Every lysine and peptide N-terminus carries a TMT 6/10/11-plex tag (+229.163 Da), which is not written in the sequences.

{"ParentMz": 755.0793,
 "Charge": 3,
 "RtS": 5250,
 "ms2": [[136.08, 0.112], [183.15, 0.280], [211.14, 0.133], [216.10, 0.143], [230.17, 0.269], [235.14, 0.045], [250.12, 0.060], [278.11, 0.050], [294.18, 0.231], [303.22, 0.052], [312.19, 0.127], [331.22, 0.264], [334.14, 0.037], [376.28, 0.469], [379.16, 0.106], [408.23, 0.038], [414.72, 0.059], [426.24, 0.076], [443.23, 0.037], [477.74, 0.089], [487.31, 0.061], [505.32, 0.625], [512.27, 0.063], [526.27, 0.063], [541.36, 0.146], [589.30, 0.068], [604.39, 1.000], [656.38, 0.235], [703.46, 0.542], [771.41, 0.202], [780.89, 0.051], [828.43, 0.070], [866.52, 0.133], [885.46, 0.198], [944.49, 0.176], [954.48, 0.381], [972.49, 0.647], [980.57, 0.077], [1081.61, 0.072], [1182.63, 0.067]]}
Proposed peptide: TPLDDGGSPITNYVVEK
Confidence: 0.99
Next best: none close
Modifications: only the fixed ones | Molecular formula: C95[13C]8H165N21[15N]2O33 | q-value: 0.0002 | Organism: Drosophila melanogaster | Stretches of unproven order: P2-L3, P9-I10
Annotated peaks: 136.08 -> immonium Y, 183.15 -> internal PL-CO, 211.14 -> internal PL, 216.10 -> internal TN, 230.17 -> cleaved tag, 250.12 -> internal NY-CO, 278.11 -> internal NY, 294.18 -> y3-NH3++, 303.22 -> a1, 312.19 -> internal PIT, 331.22 -> b1, 376.28 -> y1, 379.16 -> internal TNY, 426.24 -> internal PITN, 487.31 -> y2-H2O, 505.32 -> y2, 541.36 -> b3, 589.30 -> internal PITNY, 604.39 -> y3, 656.38 -> b4, 703.46 -> y4, 771.41 -> b5, 828.43 -> b6, 866.52 -> y5, 885.46 -> b7, 944.49 -> a8, 954.48 -> b8-H2O, 972.49 -> b8, 980.57 -> y6, 1081.61 -> y7, 1182.63 -> b10

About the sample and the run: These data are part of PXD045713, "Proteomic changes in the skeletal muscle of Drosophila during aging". The sample originates from Drosophila melanogaster. Conditions of this sample: run type: fraction series; strain: w1118; material: thorax (skeletal muscle), male; mixed conditions: age 1 week and 8 weeks; fraction: 15. Cleaved with trypsin. Tandem mass spectra were obtained on Orbitrap Fusion by means of HCD fragmentation.